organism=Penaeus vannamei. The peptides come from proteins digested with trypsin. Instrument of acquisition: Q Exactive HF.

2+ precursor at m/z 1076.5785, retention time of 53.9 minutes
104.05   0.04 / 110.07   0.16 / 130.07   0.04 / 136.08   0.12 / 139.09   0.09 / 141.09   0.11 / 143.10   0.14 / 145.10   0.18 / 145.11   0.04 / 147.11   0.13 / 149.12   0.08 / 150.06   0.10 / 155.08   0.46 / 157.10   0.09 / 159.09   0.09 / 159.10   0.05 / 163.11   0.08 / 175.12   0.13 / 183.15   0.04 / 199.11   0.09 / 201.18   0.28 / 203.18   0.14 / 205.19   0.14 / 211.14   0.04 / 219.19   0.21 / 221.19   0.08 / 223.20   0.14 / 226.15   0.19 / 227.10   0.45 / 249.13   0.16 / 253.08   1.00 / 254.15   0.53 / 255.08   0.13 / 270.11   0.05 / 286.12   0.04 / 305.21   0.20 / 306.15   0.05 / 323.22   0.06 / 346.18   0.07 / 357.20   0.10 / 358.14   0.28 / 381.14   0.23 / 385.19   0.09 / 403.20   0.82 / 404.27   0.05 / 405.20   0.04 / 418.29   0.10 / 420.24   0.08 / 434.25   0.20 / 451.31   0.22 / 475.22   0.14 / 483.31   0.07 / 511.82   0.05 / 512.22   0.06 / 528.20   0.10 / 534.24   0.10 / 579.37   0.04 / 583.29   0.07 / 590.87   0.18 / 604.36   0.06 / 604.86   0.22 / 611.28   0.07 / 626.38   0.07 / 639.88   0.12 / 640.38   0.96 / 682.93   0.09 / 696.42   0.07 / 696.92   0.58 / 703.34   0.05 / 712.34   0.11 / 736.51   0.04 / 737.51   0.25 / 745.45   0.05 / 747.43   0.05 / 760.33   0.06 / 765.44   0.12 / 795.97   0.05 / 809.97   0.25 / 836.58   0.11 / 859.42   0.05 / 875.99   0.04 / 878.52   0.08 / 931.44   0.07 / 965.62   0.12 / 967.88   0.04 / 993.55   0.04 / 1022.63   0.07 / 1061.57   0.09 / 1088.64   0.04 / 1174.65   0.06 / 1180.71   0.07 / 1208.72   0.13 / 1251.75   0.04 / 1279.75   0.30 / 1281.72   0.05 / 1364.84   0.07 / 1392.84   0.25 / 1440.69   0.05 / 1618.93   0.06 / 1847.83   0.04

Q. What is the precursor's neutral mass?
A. The neutral mass is 2151.142 Da, from (m/z − 1.00728) × 2.

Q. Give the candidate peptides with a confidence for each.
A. [iTRAQ8plex]-K[iTRAQ8plex]VEGWALPEMPGVM, probability 90%

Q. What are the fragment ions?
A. 104.05 M immonium, 150.06 y1, 159.09 W immonium, 249.13 y2, 254.15 int PGV, 286.12 int MPG, 306.15 y3, 358.14 int PEM, 385.19 y4-H2O, 403.20 y4, 512.22 int PEMPG, 534.24 y5, 611.28 int PEMPGV, 696.92 b7^2, 737.51 b1, 745.45 b8^2, 760.33 y7, 809.97 b9^2, 836.58 b2, 965.62 b3, 993.55 b13-NH3^2, 1022.63 b4, 1208.72 b5, 1279.75 b6, 1364.84 a7, 1392.84 b7, 1618.93 b9